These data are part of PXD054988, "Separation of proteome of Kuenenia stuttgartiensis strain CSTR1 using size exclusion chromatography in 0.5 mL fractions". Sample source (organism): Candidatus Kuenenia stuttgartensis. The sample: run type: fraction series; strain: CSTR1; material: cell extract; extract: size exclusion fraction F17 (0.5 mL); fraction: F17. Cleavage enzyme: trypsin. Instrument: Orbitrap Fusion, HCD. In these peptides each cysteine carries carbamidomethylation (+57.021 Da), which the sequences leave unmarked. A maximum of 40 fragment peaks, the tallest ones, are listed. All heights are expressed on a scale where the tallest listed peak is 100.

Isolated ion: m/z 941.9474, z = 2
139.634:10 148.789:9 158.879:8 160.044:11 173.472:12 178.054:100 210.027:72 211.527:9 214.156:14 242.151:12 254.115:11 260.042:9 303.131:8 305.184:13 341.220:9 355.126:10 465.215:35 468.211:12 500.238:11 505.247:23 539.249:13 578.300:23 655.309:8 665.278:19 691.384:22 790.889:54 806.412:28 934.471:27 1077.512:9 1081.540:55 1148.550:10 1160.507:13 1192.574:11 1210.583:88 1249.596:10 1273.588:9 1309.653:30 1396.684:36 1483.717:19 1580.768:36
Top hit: TSNPSSVEFQDLLCGTK
Confidence: 0.99
Alternative assignments: none close
Modifications: only the fixed ones
Elemental formula: C79H127N21O30S
Monoisotopic mass: 1881.8778 Da
Precursor error: +1.3 ppm
Intensity explained: 55%
Bonds covered: 12 of 16
Fragment matches:
- y10, 1210.583
- y9, 1081.540
- y14++, 790.889
- y12, 1396.684
- y14, 1580.768
- y4, 465.215
- y11, 1309.653
- y7, 806.412
- y8, 934.471
- y5, 578.300
- y6, 691.384
- y13, 1483.717
- y3, 305.184
- y10-H2O, 1192.574
- PSSVE internal, 500.238
- b3, 303.131
- b7-H2O, 655.309